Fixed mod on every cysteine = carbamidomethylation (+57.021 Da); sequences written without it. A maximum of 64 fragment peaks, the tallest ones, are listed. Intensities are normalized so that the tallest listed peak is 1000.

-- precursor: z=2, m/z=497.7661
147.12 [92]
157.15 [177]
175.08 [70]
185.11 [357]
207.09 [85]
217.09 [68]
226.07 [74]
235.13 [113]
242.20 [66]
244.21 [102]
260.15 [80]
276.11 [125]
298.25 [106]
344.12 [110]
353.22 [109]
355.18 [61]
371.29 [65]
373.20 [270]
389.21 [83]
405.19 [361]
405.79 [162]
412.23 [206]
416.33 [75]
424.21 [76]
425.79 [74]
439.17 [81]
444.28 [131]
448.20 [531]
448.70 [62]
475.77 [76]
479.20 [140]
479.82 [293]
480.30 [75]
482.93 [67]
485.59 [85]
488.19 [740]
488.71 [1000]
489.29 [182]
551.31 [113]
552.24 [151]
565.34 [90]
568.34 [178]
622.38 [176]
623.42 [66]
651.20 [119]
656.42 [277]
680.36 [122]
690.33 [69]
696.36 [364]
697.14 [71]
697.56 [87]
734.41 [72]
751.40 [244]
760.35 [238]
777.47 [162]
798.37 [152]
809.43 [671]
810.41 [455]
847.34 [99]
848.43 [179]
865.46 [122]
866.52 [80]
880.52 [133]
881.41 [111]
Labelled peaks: [(488.71, "precursor-H2O^2"), (809.43, "y6"), (810.41, "y6 iso1"), (696.36, "y5"), (405.19, "y6^2"), (185.11, "b2"), (568.34, "y4"), (157.15, "a2"), (880.52, "y7"), (276.11, "y2"), (551.31, "y4-NH3"), (298.25, "b3"), (847.34, "b7"), (147.12, "y1"), (439.17, "y3"), (690.33, "a6")]
Rank 1: LAIQEYEK with an M+1 precursor
Est. probability: 90%
Other possibilities: ALSTAAFASR (confidence 5%)
More than one sequence is compatible with the scan.
Molecular formula: C45H72N10O15 | Calculated mass: 992.5179 Da | Explained intensity: 39% | Bond coverage: 7 of 7

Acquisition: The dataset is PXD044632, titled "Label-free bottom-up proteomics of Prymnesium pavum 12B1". The sample was obtained from Prymnesium parvum. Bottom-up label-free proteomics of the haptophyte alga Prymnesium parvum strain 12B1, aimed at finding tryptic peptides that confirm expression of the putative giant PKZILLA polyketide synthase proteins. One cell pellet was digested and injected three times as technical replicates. The protease used was trypsin. Fragmentation was carried out by CID, with Orbitrap Fusion as the instrument. Fragments were measured at unit resolution, so match them within 0.5 m/z.